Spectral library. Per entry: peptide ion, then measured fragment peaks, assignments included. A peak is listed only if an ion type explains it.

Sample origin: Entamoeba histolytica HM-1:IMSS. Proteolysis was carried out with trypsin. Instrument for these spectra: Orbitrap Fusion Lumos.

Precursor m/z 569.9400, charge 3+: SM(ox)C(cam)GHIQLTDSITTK
765.398   1.000 y7
664.348   0.859 y6
737.372   0.819 y13²⁺
349.208   0.698 y3
549.322   0.690 y5
878.483   0.665 y8
355.119   0.592 C(cam)GH internal
248.161   0.592 y2
215.139   0.588 LT internal
1006.540   0.429 y9
235.075   0.411 b2
171.076   0.340 b2-CH4SO
589.185   0.326 b5
989.514   0.284 y9-NH3
830.328   0.282 b7
1119.623   0.246 y10
195.087   0.232 GH internal
702.270   0.230 b6
197.129   0.226 LT-H2O internal
187.144   0.217 LT-CO internal
628.847   0.214 y11²⁺
Match confidence: firm, 99%

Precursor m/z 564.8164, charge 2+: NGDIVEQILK
729.450   1.000 y6
172.072   0.854 b2
287.099   0.780 b3
630.382   0.615 y5
842.533   0.397 y7
357.177   0.320 VEQ internal
147.113   0.309 y1
260.197   0.243 y2
144.077   0.228 a2
470.261   0.209 IVEQ internal
957.560   0.202 y8
270.072   0.201 b3-NH3
501.340   0.184 y4
129.102   0.158 y1-H2O
1014.581   0.156 y9
130.086   0.151 y1-NH3
373.281   0.149 y3
258.108   0.145 EQ internal
155.045   0.144 b2-NH3
371.193   0.117 EQI internal
269.088   0.105 b3-H2O
612.372   0.103 y5-H2O
400.183   0.097 b4
201.124   0.095 DI-CO internal
229.118   0.089 DI internal
353.182   0.075 EQI-H2O internal
383.156   0.060 b4-NH3
372.189   0.058 a4
484.315   0.053 y4-NH3
286.140   0.050 GDI internal
Match confidence: firm, 99%

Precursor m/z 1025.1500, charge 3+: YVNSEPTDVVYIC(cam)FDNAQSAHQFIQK
235.144   1.000 a2
263.139   0.569 b2
413.203   0.539 PTDV internal
1693.775   0.529 y14
314.135   0.409 SEP internal
1969.921   0.336 y16
512.272   0.328 PTDVV internal
377.182   0.324 b3
675.335   0.314 PTDVVY internal
1241.097   0.296 y21²⁺
1806.859   0.272 y15
313.114   0.229 NSE-H2O internal
331.125   0.217 NSE internal
1533.741   0.216 y13
800.440   0.214 y6
958.510   0.205 y8
1271.649   0.192 y11
1386.676   0.165 y12
446.204   0.155 b4-H2O
575.245   0.149 b5-H2O
985.466   0.131 y16²⁺
535.323   0.130 y4
1157.605   0.127 y10
663.381   0.125 y5
1676.751   0.124 y14-NH3
258.145   0.121 y2-NH3
1086.568   0.115 y9
275.171   0.114 y2
464.214   0.111 b4
2068.990   0.110 y17
593.257   0.101 b5
1034.999   0.100 y17²⁺
871.478   0.096 y7
388.256   0.089 y3
214.119   0.083 VN internal
Match confidence: firm, 99%

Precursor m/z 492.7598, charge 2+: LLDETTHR
758.342   1.000 y6
199.181   0.627 a2
643.315   0.282 y5
175.119   0.255 y1
871.426   0.243 y7
514.273   0.158 y4
227.176   0.128 b2
740.331   0.076 y6-H2O
436.218   0.075 y7²⁺
379.675   0.072 y6²⁺
741.319   0.065 y6-NH3
413.226   0.053 y3
625.305   0.044 y5-H2O
342.202   0.037 b3
853.414   0.035 y7-H2O
229.118   0.032 LD internal
110.071   0.032 immonium H
312.179   0.031 y2
158.093   0.030 y1-NH3
Match confidence: firm, 99%